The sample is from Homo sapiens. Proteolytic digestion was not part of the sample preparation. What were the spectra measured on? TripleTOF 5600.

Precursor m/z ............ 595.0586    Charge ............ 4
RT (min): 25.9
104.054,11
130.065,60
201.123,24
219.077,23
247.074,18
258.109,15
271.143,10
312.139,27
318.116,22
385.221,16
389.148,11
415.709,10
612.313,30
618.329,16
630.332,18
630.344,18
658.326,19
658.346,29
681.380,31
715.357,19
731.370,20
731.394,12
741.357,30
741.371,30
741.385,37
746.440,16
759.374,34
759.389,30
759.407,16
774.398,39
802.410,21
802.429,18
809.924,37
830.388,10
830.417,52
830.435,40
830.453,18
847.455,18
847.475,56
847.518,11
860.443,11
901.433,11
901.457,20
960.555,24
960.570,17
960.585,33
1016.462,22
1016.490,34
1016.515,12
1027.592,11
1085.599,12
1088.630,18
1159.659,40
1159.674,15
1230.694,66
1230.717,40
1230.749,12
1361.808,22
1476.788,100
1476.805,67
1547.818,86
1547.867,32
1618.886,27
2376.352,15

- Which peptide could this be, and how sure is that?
  DLRSWTAADMAAQITKRKWE - 0.99

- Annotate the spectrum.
  104.054 -> immonium M; 201.123 -> a2; 219.077 -> internal-DM-CO; 247.074 -> internal-DM; 258.109 -> internal-AAD; 271.143 -> internal-AAQ; 318.116 -> internal-ADM; 385.221 -> b3; 389.148 -> internal-AADM; 415.709 -> b7²⁺; 618.329 -> y4; 630.332 -> a5; 658.326 -> b5; 681.380 -> y11²⁺; 731.394 -> a6; 741.371 -> b6-H2O; 746.440 -> y5; 759.374 -> b6; 774.398 -> y13²⁺; 802.429 -> a7; 809.924 -> y14²⁺; 830.417 -> b7; 830.453 -> y6-NH3; 847.475 -> y6; 860.443 -> y15²⁺; 901.457 -> b8; 960.570 -> y7; 1016.490 -> b9; 1088.630 -> y8; 1159.659 -> y9; 1230.694 -> y10; 1476.788 -> y12; 1547.818 -> y13; 1618.886 -> y14

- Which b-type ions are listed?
  b3, b5, b6, b7, b8 and b9.

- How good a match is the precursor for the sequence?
  By calculation the m/z is 595.0575, which means an error of +1.9 ppm.